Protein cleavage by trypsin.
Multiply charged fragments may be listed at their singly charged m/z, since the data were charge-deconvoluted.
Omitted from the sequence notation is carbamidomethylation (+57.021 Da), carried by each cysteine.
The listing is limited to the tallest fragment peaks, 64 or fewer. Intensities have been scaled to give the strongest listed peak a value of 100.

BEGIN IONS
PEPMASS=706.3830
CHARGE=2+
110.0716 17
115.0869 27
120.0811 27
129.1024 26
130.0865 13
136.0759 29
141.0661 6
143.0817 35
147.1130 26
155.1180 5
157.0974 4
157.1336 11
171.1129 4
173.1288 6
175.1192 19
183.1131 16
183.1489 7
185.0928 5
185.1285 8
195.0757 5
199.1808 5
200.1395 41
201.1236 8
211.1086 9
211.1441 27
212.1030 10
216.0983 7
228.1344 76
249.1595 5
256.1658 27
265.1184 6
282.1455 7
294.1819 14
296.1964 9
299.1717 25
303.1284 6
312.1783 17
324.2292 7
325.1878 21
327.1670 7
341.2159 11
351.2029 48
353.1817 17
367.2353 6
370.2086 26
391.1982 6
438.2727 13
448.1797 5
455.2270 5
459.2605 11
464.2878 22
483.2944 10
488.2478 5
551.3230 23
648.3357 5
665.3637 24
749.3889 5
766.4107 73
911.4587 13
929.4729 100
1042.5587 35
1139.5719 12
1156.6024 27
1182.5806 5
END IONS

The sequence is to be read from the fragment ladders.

The precursor, m/z 706.3830 with charge state 2+, has neutral mass 1410.751 Da.

In the y series, reading runs from the C-terminus and begins at water plus a proton (19.018):
y1 147.1130: +128.0952 = K
y2 294.1819: +147.0689 = F
y3 351.2029: +57.0210 = G
y4 464.2878: +113.0849 = L/I
y5 551.3230: +87.0352 = S
y6 665.3637: +114.0407 = N
y7 766.4107: +101.0470 = T
y8 929.4729: +163.0622 = Y
y9 1042.5587: +113.0858 = L/I
y10 1156.6024: +114.0437 = N
From the final y ion to the whole peptide (MH+): 255.16 = tentatively R + V, order unknown

Here is the b series, read from the N-terminus and starting from a proton (1.007):
b2 143.0817: +142.0744 = possibly A + A
b3 256.1658: +113.0841 = L/I
b4 370.2086: +114.0428 = N
b5 483.2944: +113.0858 = L/I

What the steps support is (142.0744 Da)LNLYTNSLGFK; they leave the rest open. L is written for L/I.

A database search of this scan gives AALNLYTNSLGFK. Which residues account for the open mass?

142.0744: AA, 142.074 by calculation
The whole peptide comes to 1410.751 Da, against 1410.751 measured.

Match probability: 99%
Ions assigned:
929.47 → y8
228.13 → LN internal
766.41 → y7
351.20 → y3
200.14 → LN-CO internal
143.08 → b2
1042.56 → y9
136.08 → imm(Y)
1156.60 → y10
120.08 → imm(F)
115.09 → a2
256.17 → b3
147.11 → y1
370.21 → b4
129.10 → y1-H2O
299.17 → ALN internal
665.36 → y6
551.32 → y5
464.29 → y4
353.18 → b4-NH3
183.11 → SL-H2O internal
294.18 → y2
130.09 → y1-NH3
911.46 → y8-H2O
1139.57 → y10-NH3
341.22 → LNL internal
157.13 → AL-CO internal
483.29 → b5
185.13 → AL internal
201.12 → SL internal
216.10 → TN internal
303.13 → TNS internal
173.13 → SL-CO internal
391.20 → NLY internal
265.12 → YT internal
749.39 → y7-NH3
648.34 → y6-NH3
171.11 → LG internal